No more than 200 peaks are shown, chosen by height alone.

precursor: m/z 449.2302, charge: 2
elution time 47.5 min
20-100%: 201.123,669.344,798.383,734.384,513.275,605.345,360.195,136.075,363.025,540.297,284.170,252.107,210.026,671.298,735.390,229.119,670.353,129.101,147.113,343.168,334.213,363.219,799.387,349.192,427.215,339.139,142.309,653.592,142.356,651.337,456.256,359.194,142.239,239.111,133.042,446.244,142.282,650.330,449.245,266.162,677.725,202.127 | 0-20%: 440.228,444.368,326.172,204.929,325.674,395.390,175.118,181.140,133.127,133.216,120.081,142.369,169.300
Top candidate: VEEIM(+15.99)EK(+4.03)
Certainty: 99%
Mods: oxidation on M5 and a SILAC label on K7
Molecular formula: C37H60[2H]4N8O15S
Monoisotopic mass: 896.4463 Da
Mass error: -0.5 ppm
Share of listed intensity explained: 40%
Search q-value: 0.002
Precursor neutral mass: 896.446 Da
Peak assignments: 133.127 [y1-H2O] | 201.123 [a2] | 202.127 [a2 isotope] | 229.119 [b2] | 326.172 [y5-H2O^2] | 363.219 [y3-CH4SO] | 427.215 [y3] | 440.228 [precursor-H2O^2] | 540.297 [y4] | 605.345 [y5-CH4SO] | 651.337 [y5-H2O] | 669.344 [y5] | 670.353 [y5 isotope] | 734.384 [y6-CH4SO] | 735.390 [y6-CH4SO isotope] | 798.383 [y6] | 799.387 [y6 isotope]

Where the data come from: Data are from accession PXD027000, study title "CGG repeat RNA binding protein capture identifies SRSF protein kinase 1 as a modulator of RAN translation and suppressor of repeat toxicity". Taxon: Homo sapiens. Cleavage enzyme: trypsin. Fragmentation by HCD; spectra measured on Orbitrap Fusion.